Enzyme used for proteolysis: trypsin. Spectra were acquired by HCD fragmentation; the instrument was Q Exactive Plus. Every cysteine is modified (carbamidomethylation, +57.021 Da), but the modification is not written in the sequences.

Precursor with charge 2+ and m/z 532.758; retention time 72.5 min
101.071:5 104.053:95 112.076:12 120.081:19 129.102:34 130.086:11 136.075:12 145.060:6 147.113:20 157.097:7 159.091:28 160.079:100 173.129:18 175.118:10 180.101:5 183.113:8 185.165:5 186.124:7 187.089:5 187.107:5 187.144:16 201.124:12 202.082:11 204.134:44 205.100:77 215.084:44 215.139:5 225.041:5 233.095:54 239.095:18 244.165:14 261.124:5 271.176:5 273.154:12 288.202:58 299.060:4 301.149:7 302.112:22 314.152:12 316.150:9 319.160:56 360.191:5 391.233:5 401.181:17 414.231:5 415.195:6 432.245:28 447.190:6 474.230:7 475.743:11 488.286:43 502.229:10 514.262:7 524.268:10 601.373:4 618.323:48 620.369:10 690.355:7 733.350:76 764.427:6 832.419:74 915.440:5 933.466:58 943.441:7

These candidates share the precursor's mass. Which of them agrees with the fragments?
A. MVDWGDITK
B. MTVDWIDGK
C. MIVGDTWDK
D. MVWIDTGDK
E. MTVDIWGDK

Select B (MTVDWIDGK). Matched b and y ion counts: 3 for A, 10 for B, 2 for C, 3 for D and 8 for E.

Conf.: confident
Annotated peaks:
* 147.113 = y1
* 204.134 = y2
* 319.160 = y3
* 432.245 = y4
* 618.323 = y5
* 733.350 = y6
* 832.419 = y7
* 933.466 = y8
* 233.095 = b2
* 447.190 = b4
* 129.102 = y1-H2O
* 130.086 = y1-NH3
* 186.124 = y2-H2O
* 187.107 = y2-NH3
* 301.149 = y3-H2O
* 414.231 = y4-H2O
* 215.084 = b2-H2O
* 314.152 = b3-H2O
* 205.100 = a2
* 173.129 = int TV-CO
* 183.113 = int TV-H2O
* 201.124 = int TV
* 302.112 = int DW
* 316.150 = int TVD
* 401.181 = int VDW
* 415.195 = int DWI
* 502.229 = int TVDW
* 514.262 = int VDWI
* 104.053 = imm(M)
* 159.091 = imm(W)